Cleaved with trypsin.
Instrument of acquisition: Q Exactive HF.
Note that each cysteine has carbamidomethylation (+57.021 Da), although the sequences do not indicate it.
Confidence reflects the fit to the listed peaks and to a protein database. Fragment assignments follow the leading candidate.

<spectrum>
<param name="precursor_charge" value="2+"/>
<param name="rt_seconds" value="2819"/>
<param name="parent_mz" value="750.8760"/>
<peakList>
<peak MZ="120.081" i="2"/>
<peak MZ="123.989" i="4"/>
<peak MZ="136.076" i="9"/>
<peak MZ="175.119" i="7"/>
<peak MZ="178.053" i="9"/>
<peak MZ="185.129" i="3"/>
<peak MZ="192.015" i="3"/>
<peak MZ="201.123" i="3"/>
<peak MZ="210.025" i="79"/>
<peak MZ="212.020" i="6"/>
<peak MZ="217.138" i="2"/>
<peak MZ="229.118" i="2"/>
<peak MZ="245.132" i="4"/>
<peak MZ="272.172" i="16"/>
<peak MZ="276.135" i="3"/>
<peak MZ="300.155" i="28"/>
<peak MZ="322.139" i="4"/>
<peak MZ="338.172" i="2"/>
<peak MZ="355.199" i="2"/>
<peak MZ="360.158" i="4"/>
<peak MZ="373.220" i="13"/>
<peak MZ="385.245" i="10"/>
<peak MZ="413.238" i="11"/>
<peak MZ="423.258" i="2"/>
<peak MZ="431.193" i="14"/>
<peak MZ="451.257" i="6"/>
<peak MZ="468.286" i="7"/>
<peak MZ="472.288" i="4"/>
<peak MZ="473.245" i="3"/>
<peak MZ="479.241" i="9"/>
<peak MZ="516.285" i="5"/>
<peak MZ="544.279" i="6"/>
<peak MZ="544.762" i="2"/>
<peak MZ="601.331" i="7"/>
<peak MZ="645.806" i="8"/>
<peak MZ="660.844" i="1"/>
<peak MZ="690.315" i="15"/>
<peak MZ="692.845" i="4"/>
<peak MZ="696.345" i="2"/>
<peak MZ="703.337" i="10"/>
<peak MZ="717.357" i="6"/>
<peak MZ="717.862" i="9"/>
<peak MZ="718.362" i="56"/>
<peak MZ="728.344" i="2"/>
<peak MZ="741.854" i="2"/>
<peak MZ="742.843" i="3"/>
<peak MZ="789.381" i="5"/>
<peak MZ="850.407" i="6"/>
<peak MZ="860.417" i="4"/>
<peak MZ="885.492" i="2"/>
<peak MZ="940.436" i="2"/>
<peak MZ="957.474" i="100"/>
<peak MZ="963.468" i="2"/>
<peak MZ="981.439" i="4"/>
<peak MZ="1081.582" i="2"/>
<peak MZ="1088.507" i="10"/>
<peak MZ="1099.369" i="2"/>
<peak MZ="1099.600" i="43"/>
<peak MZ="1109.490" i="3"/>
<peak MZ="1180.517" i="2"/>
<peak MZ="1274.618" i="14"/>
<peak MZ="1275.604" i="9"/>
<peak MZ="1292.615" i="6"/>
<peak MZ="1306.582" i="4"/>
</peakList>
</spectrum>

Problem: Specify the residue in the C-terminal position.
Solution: R, arginine.

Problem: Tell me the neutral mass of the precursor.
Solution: Take the m/z, subtract 1.00728, multiply what remains by 2, and you get 1499.737 Da.

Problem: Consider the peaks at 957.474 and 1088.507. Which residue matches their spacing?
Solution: Delta = 131.033; match: methionine (M) (residue mass 131.040).

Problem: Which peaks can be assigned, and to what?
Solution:
m/z 175.119: y1
m/z 185.129: b2
m/z 300.155: b3
m/z 360.158: internal-DLM
m/z 385.245: a4
m/z 413.238: b4
m/z 431.193: internal-ADLM
m/z 479.241: y9++
m/z 516.285: a5
m/z 544.279: b5
m/z 544.762: y10++
m/z 690.315: y6
m/z 789.381: y7
m/z 860.417: y8
m/z 940.436: y9-NH3
m/z 957.474: y9
m/z 1088.507: y10

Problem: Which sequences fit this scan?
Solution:
#1 IADLMPAVGSDQQR - 99%

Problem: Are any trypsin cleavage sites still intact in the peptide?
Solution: No missed sites.

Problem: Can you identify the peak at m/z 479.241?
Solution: The peak at m/z 479.241 is the ion y9++, which here means the last 9 residues (PAVGSDQQR), charge 2+.

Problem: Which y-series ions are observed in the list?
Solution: y1, y6, y7, y8, y9 and y10.

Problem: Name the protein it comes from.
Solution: Slr1855 protein (slr1855, P73606), residues 402 to 415.